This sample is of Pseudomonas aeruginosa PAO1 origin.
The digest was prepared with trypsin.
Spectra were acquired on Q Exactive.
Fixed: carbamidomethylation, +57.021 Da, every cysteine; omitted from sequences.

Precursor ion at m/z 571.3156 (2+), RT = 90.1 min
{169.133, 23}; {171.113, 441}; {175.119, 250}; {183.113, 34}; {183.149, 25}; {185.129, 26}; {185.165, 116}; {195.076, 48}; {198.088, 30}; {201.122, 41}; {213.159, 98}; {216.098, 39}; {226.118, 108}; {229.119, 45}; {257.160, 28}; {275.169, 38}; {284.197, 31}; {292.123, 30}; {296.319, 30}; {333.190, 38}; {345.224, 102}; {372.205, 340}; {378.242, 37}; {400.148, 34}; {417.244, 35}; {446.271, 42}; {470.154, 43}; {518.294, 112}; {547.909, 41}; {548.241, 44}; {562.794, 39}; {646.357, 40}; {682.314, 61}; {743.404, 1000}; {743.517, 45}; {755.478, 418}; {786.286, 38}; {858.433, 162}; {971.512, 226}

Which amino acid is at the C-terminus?
Arginine, i.e. R.

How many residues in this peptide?
Its length is 10 residues.

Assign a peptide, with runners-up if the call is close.
AVLDPQTLER, probability 0.99

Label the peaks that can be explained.
  175.119 y1
  417.244 y3
  518.294 y4
  646.357 y5
  743.404 y6
  372.205 y6(2+)
  858.433 y7
  971.512 y8
  171.113 b2
  284.197 b3
  185.165 int VL-CO
  201.122 int LD-CO
  213.159 int VL
  226.118 int PQ
  229.119 int LD

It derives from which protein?
Carbonic anhydrase (PA0102, Q9I730), residues 127 to 136.

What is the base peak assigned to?
At m/z 743.404 the ion is y6, which denotes the last 6 residues (PQTLER), charge 1+.